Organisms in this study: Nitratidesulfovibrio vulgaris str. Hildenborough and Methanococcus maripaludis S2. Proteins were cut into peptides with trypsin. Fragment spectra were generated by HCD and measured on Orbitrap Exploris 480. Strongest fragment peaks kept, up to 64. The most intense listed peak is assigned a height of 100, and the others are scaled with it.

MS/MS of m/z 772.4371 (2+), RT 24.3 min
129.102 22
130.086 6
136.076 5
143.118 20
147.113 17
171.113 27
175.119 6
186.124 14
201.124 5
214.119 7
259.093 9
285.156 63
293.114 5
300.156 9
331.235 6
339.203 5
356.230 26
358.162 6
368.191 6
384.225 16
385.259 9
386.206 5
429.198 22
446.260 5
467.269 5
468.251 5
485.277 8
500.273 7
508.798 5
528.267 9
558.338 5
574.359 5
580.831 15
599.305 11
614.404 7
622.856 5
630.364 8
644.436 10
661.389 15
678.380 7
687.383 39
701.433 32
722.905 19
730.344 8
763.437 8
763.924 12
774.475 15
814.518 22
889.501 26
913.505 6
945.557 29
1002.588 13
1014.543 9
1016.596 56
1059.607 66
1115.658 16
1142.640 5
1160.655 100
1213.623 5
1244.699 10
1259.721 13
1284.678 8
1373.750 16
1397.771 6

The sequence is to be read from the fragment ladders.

The uncharged mass of the precursor at m/z 772.4371 (2+) is 1542.860 Da.

The y-ion series, read from the C-terminus, with a start of 19.018 (water plus a proton):
y1 147.113: +128.095 = K
y3 331.235: +184.122 = a gap that fits A + L/I (order open)
y4 446.260: +115.025 = D
y5 574.359: +128.099 = K
y6 661.389: +87.030 = S
y7 774.475: +113.086 = L/I
y8 889.501: +115.026 = D
y9 1002.588: +113.087 = L/I
y10 1059.607: +57.019 = G
y11 1160.655: +101.048 = T
y12 1259.721: +99.066 = V
Mass difference, last y ion to MH+: 284.15 = a gap that fits F + H, or Q + R (order open)

In the b series, reading runs from the N-terminus and begins at a proton (1.007):
b2 171.113: +170.106 = a gap that fits A + V, or G + L/I (order open)
b3 285.156: +114.043 = N
b4 384.225: +99.069 = V
b5 485.277: +101.052 = T
b? 1284.678: +799.401 = a gap of unknown composition
b? 1397.771: +113.093 = L/I
Interval from the last b ion to the full peptide (MH+ less H2O): 128.09 = K

Joining the ladders at b 1284.678 and y 331.235: 71.04 = A

Reading, N- to C-terminus: (170.106 Da)NVTGLDLSKDALK (unresolved stretches are given as masses). Any L could be I.

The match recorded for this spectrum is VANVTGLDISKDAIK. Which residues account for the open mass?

170.106: VA, 170.106 by calculation
Total: 1542.862 Da calculated, 1542.860 Da from the precursor.

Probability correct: 99%
Assigned peaks:
147.113: y1
331.235: y3
446.260: y4
574.359: y5
661.389: y6
774.475: y7
889.501: y8
1002.588: y9
1059.607: y10
1160.655: y11
580.831: y11++
1259.721: y12
630.364: y12++
687.383: y13++
722.905: y14++
171.113: b2
285.156: b3
384.225: b4
485.277: b5
1284.678: b13
1397.771: b14
129.102: y1-H2O
130.086: y1-NH3
1142.640: y11-H2O
678.380: y13-H2O++
468.251: b5-NH3
143.118: a2
356.230: a4
763.437: precursor-H2O++
763.924: precursor-NH3++
186.124: internal NV-CO
201.124: internal VT
214.119: internal NV
386.206: internal ANVT
Apparently also in the isolation window: AVEEVAMISTKPLR, 2+, precursor 772.43. Ions: y1 175.119, b3 300.156, y3 385.259, b4 429.198, b5 528.267, b6 599.305, y5 614.404, y6 701.433, b7 730.344, y7 814.518, y8 945.557, y9 1016.596, y10 1115.658, y11 1244.699, y12 1373.750